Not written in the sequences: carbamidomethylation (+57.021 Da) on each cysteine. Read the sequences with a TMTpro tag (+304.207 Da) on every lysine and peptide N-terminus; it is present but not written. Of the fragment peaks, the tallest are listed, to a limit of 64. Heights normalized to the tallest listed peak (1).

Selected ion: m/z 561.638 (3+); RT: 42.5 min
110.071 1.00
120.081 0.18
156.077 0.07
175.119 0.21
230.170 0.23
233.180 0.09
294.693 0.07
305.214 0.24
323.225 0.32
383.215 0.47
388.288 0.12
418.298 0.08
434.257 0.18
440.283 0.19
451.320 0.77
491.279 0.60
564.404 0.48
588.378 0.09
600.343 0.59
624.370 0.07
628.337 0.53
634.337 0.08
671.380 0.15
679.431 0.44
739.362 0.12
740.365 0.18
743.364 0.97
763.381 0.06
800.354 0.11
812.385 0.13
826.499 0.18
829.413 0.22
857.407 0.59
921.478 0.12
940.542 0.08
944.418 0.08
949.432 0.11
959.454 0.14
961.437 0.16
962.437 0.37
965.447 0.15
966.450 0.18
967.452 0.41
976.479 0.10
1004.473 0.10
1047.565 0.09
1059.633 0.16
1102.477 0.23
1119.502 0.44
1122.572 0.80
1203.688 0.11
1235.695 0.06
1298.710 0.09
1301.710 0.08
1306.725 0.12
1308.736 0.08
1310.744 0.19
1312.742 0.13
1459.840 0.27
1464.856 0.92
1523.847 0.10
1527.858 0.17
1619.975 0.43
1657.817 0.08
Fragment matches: 110.07 -> immonium H, 120.08 -> immonium F, 305.21 -> intact tag, 434.26 -> b1, 451.32 -> y1, 491.28 -> b2, 564.40 -> y2, 600.34 -> a3, 628.34 -> b3, 679.43 -> y3, 743.36 -> b4, 826.50 -> y4, 829.41 -> a5, 857.41 -> b5, 940.54 -> y5, 976.48 -> a6, 1004.47 -> b6, 1102.48 -> b7-NH3, 1119.50 -> b7
Best match: EGHDNFDLK
Conf.: 0.99
Mods: only the fixed ones | Molecular formula: C62[13C]14H117N15[15N]4O23 | Monoisotopic mass: 1681.8921 Da | Matched intensity: 48% | Backbone bonds with an ion: 8 of 8 | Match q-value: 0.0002 | Protein's organism: Rattus norvegicus | Neutral mass: 1681.892 Da | Residues whose order the peaks leave open: none

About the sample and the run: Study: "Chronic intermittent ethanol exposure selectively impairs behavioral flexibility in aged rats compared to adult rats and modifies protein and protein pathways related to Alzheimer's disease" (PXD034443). Derived from Rattus norvegicus. The sample: material: hippocampus; time: young adult (8 weeks old at start); tmt mix: ethanol gavage and water gavage rats; fraction: 17. Protein digestion was performed with trypsin. Acquisition was done on Q Exactive HF.